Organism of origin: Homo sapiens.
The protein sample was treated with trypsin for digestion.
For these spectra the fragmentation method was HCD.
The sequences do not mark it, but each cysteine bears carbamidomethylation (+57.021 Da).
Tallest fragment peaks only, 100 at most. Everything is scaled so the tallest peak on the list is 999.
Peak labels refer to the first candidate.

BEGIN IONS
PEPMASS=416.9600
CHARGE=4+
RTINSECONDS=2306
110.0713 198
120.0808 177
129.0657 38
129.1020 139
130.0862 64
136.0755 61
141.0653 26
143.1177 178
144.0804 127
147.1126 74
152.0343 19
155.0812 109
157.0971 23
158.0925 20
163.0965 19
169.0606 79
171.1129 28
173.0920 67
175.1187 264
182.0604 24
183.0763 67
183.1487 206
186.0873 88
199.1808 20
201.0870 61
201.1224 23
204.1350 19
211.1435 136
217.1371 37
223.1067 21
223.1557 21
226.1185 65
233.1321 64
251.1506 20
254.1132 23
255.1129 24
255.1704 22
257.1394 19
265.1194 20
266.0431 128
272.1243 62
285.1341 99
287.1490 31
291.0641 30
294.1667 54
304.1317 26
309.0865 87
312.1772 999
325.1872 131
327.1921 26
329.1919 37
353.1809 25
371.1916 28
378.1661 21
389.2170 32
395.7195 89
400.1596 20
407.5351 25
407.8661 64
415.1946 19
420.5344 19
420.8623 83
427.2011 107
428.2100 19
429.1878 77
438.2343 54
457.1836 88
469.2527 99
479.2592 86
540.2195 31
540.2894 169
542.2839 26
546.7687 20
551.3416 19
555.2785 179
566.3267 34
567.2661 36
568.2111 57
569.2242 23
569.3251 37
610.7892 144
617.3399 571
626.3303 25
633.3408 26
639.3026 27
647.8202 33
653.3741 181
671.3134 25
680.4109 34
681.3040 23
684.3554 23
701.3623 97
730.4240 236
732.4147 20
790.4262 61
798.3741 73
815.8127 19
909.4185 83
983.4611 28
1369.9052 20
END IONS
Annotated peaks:
y1 175.1187
y2 312.1772
y3 427.2011
y4 540.2894
y5 653.3741
y5 2+ 327.1921
y6 790.4262
y6 2+ 395.7195
y7 2+ 469.2527
y9 2+ 555.2785
y11 2+ 647.8202
b2 201.0870
b3 272.1243
b4 371.1916
b5 428.2100
y1-NH3 158.0925
y2-H2O 294.1667
y9-NH3 2+ 546.7687
y10-NH3 2+ 610.7892
y11-NH3 2+ 639.3026
b2-H2O 183.0763
b3-H2O 254.1132
b4-H2O 353.1809
a2 173.0920
internal VG-CO 129.1020
internal AV-CO 143.1177
internal VG 157.0971
internal AV 171.1129
internal GQ 186.0873
internal HL-CO 223.1557
internal HL 251.1506
internal FH-CO 257.1394
internal FH 285.1341
internal DFH 400.1596
internal GDFH 457.1836
internal HLLD 479.2592
imm H 110.0713
imm F 120.0808
Interpretation: Q[+0.9840]AAVGQGDFHLLDHR, probability 0.99
Mass error: +2.5 ppm
Bonds covered: 12 of 14
From protein: Protein SCO2 homolog, mitochondrial (SCO2, O43819)
Protein positions: 96-110
Species: Homo sapiens
Measured neutral mass: 1663.811 Da
Order taken from the database: Q1-A2, G7-D8